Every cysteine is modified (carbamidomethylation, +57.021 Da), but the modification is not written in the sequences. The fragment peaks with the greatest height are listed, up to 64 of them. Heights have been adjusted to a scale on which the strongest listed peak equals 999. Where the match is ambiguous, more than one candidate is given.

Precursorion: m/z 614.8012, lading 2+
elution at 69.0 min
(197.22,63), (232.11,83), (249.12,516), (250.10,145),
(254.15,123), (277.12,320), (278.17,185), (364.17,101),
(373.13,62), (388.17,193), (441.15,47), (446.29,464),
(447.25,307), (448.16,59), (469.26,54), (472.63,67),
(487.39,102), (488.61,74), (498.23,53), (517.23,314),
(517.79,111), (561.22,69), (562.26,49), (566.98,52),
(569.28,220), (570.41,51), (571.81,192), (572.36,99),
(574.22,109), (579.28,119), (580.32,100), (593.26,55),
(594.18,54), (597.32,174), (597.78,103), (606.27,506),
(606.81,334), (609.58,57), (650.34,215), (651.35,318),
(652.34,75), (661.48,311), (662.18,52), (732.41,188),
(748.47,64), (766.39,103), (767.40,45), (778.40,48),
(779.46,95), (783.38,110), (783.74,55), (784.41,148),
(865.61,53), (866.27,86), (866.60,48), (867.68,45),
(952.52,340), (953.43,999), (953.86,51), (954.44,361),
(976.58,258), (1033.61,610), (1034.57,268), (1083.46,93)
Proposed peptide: YLSSQGFPAMK
Conf.: 99%
Modified residues: none
Theoretical neutral mass: 1227.5958 Da
Mass error: -6.5 ppm
Bonds covered: 7 of 10
Organism: Prymnesium parvum
Observed mass: 1227.588 Da
Order not shown by the fragments: Y1-L2, P8-A9, M10-K11
Assignments: 249.12 = a2, 277.12 = b2, 278.17 = y2, 364.17 = b3, 446.29 = y4, 561.22 = b5-H2O, 579.28 = b5, 593.26 = y5, 606.27 = prec-H2O++, 650.34 = y6, 766.39 = b7-NH3, 767.40 = b7-NH3 iso1, 778.40 = y7, 783.38 = b7, 952.52 = y9

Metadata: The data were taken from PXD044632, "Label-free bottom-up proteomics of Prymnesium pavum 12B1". The sample material stems from Prymnesium parvum. Conditions of this sample: strain: 12B1; material: lyophilized cell pellet; extract: tryptic peptides (urea/SDS lysate). Protease for the digest: trypsin. The instrument in this experiment was Orbitrap Fusion; ions were fragmented by CID. Fragment m/z values are accurate only to about 0.5.